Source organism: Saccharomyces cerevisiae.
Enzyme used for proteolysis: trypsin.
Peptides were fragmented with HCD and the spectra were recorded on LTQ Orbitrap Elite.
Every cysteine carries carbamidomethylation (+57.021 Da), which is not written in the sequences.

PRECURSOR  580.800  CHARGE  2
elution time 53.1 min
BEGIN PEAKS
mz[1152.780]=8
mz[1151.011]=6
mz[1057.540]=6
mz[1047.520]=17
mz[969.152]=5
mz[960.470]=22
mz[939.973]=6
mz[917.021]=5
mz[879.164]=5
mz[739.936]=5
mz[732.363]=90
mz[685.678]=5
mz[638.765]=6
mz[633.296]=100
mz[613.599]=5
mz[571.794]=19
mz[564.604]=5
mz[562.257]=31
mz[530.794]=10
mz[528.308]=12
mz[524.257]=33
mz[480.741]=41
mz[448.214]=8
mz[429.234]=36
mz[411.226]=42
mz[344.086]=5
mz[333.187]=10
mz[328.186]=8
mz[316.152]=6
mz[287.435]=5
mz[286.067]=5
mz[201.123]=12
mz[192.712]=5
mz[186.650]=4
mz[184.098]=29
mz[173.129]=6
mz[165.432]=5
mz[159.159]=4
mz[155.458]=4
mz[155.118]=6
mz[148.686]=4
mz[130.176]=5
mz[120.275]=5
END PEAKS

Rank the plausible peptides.
LSK[Succinyl]VANDTGR (99%)

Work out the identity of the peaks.
633.296 = y6, 732.363 = y7, 411.226 = b3-H2O, 480.741 = y8²⁺, 429.234 = b3, 524.257 = y9²⁺, 562.257 = y5, 960.470 = y8, 571.794 = precursor-H2O²⁺, 528.308 = b4, 201.123 = b2, 333.187 = y3, 328.186 = internal K[Succinyl]V, 448.214 = y4, 316.152 = internal SK[Succinyl], 173.129 = a2

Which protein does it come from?
Acetolactate synthase catalytic subunit, mitochondrial (ILV2, P07342), residues 480 to 489.

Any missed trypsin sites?
No missed cleavages.

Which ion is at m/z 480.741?
At m/z 480.741 the ion is y8²⁺, which denotes the last 8 residues (KVANDTGR), charge 2+.

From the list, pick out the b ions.
b2, b3 and b4.